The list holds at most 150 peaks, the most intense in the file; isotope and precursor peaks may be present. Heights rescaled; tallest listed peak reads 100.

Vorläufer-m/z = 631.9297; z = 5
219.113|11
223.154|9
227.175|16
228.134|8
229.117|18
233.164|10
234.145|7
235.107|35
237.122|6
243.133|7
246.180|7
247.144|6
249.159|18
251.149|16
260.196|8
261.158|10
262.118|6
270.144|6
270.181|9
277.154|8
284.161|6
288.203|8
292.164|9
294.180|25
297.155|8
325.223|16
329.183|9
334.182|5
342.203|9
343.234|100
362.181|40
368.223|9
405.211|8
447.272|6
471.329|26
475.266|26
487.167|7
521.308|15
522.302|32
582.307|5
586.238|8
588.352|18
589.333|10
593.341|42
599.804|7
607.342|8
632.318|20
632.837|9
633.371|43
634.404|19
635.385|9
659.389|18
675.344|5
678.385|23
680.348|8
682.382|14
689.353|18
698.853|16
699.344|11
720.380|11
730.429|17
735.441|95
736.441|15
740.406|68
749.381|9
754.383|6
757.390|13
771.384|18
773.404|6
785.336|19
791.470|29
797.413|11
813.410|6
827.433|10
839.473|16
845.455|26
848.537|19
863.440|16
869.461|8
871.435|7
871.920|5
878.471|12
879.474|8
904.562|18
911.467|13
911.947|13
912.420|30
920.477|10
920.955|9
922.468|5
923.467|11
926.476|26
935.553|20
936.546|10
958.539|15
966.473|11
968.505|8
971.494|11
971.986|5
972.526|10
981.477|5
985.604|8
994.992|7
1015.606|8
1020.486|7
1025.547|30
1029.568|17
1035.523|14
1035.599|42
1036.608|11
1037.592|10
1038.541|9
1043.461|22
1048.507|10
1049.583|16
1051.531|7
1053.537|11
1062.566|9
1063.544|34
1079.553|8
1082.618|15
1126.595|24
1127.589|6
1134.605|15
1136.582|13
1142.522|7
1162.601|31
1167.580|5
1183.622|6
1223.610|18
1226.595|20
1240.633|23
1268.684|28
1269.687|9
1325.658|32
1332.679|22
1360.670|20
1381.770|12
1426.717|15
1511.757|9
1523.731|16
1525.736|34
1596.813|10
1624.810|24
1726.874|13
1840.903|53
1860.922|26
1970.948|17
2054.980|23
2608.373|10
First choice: SFNTVEIRPEMLGHYLGEFSITYKPVK
Assignment confidence: highly likely
Chemical formula: C146H223N35O41S
Mass error: -1.3 ppm
Matched intensity: 17%
Bonds covered: 10 of 26
Ions assigned: b2 at 235.107, y2 at 246.180, y3-H2O at 325.223, y3 at 343.234, y6++ at 368.223, y4 at 471.329, y12-H2O++ at 682.382, y6 at 735.441, y6 iso1 at 736.441, y7 at 848.537, y8 at 935.553, y9 at 1082.618, y11 at 1268.684, y11 iso1 at 1269.687, y12 at 1381.770

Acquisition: Sample source (organism): Schistosoma mansoni. Conditions of this sample: material: male head; time: adult, 45 days after mouse infection; sex: male. Protein cleavage by trypsin.